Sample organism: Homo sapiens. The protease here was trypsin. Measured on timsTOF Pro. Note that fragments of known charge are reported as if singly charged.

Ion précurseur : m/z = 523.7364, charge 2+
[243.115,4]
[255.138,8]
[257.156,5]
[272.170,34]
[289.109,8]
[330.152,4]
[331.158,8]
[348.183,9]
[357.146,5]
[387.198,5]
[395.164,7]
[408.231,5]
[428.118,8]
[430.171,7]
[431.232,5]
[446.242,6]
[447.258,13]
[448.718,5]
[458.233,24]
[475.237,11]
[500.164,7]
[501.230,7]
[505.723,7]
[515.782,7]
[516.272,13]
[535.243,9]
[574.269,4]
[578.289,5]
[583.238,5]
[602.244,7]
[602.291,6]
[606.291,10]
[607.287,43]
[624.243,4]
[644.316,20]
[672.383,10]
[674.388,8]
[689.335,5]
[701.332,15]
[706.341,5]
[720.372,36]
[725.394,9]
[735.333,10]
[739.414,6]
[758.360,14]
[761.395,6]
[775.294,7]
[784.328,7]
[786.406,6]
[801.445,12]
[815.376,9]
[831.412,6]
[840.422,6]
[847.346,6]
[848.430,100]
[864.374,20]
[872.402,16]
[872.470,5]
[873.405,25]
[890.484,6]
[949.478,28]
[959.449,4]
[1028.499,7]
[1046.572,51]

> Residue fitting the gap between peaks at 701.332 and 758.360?
The spacing of 57.028 matches glycine (G), whose residue mass is 57.021.

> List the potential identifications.
SSGGGGWADPR (firm, 99%)

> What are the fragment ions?
272.170 y2 | 289.109 b4 | 387.198 y3 | 430.171 internal GWAD | 458.233 y4 | 644.316 y5 | 701.332 y6 | 758.360 y7 | 775.294 b9 | 815.376 y8 | 872.402 y9 | 959.449 y10